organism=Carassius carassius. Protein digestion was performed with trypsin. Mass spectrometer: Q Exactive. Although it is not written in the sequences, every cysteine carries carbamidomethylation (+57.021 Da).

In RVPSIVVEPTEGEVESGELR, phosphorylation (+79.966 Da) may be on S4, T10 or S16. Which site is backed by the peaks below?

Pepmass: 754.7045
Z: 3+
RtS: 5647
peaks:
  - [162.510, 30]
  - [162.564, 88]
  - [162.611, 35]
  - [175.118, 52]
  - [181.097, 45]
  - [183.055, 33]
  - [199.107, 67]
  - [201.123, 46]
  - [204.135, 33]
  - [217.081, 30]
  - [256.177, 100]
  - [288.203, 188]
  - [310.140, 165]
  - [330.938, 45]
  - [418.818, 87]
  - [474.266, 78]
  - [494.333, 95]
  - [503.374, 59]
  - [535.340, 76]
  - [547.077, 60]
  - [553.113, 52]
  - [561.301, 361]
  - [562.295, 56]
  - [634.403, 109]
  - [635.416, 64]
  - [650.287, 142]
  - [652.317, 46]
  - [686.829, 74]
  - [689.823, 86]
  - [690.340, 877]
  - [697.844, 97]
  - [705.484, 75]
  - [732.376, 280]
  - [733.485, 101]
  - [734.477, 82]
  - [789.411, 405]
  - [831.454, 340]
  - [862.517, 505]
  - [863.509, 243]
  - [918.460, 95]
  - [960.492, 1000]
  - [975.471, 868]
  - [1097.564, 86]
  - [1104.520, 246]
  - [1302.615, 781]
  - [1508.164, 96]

For b7 at 831.454, b8 at 960.492 and y12 at 1302.615, S4 gives a match and placement on T10 gives none. There is a fit between y6 at 690.340, b8 at 960.492 and y9 at 975.471 and S4, and none between y6 at 690.340, b8 at 960.492 and y9 at 975.471 and S16. The modified site is S4, giving RVPS(ph)IVVEPTEGEVESGELR.

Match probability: 99%
Peak annotations:
960.49	b8
690.34	y6
975.47	y9
1302.62	y12
862.52	b8-H3PO4
789.41	y7
561.30	y5
831.45	b7
732.38	b6
1104.52	y10
288.20	y2
634.40	b6-H3PO4
256.18	b2
918.46	y8
474.27	y4
535.34	b5-H3PO4
199.11	int(PT)
175.12	y1
181.10	int(PT-H2O)
217.08	int(ES)